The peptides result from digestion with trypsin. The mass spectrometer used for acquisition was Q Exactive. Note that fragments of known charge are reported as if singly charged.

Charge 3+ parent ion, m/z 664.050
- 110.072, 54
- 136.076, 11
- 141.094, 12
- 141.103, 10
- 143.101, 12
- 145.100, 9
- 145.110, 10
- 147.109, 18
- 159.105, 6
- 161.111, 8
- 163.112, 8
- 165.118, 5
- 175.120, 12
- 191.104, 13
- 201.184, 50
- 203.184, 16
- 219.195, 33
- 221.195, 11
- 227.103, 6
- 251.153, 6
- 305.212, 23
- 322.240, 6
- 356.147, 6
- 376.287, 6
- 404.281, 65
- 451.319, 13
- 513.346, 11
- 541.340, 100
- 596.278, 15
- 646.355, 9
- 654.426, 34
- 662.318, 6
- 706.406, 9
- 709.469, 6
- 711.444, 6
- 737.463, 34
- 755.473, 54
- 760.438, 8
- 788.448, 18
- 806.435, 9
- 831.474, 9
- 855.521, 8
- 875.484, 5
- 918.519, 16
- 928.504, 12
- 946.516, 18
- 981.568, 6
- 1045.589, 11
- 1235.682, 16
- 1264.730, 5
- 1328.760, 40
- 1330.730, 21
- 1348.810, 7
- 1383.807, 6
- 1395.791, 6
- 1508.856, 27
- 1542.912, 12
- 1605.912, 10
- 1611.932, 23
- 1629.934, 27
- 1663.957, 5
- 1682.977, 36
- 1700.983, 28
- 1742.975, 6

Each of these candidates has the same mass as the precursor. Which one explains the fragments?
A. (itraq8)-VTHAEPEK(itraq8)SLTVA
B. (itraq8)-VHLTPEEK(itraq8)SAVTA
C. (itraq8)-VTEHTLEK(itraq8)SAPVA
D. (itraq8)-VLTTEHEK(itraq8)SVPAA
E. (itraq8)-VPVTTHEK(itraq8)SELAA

(B)
The number of matched b and y ions is 2 for A, 10 for B, 1 for C, 1 for D and 1 for E.

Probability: 0.99
Annotation: 110.07 (imm H), 191.10 (y2), 227.10 (int(PE)), 251.15 (int(HL)), 305.21 (whole tag), 356.15 (int(PEE)), 376.29 (a1), 404.28 (b1), 513.35 (a2), 541.34 (b2), 654.43 (b3), 737.46 (b4-H2O), 755.47 (b4), 788.45 (int(PEEK(itraq8))), 875.48 (int(PEEK(itraq8)S)), 946.52 (int(PEEK(itraq8)SA)), 981.57 (b6), 1235.68 (y9), 1542.91 (b8), 1611.93 (b9-H2O), 1629.93 (b9), 1682.98 (b10-H2O), 1700.98 (b10)